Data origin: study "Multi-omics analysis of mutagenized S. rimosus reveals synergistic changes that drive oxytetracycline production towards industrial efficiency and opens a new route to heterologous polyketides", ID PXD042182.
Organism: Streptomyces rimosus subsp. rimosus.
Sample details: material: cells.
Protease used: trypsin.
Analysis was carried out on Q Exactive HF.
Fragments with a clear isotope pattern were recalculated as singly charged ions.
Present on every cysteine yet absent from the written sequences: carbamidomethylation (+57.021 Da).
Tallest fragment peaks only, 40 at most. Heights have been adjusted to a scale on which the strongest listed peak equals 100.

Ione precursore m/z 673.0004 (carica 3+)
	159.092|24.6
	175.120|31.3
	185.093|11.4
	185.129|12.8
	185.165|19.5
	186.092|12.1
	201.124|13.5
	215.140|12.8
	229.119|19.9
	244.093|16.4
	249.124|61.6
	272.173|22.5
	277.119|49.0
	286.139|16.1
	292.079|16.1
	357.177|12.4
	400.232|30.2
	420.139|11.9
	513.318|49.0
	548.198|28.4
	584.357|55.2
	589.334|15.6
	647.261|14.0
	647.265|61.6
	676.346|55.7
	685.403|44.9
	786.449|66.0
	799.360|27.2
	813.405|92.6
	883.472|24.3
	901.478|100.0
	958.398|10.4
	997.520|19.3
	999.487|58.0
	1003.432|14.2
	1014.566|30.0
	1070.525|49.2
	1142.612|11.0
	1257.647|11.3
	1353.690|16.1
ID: MCQQVIDGALDTTAIQRP [99%]
Mods: only the fixed ones
Precursor error: +1.3 ppm
Matched intensity: 53%
From protein: ANTAR domain protein (SRIMR7_02745, A0ABY3YSZ8)
Residues: 225-242
Measured neutral mass: 2015.979 Da
Order not shown by the fragments: M1-C2, G8-A9, R17-P18
Assignments:
185.13 internal AL
201.12 internal ID-CO
229.12 internal ID
244.09 internal DGA
272.17 y2
286.14 internal IDG
292.08 b2
357.18 internal IDGA
400.23 y3
420.14 b3
513.32 y4
548.20 b4
584.36 y5
647.27 b5
685.40 y6
786.45 y7
883.47 y8-H2O
901.48 y8
1003.43 b9
1014.57 y9
1142.61 y11
1257.65 y12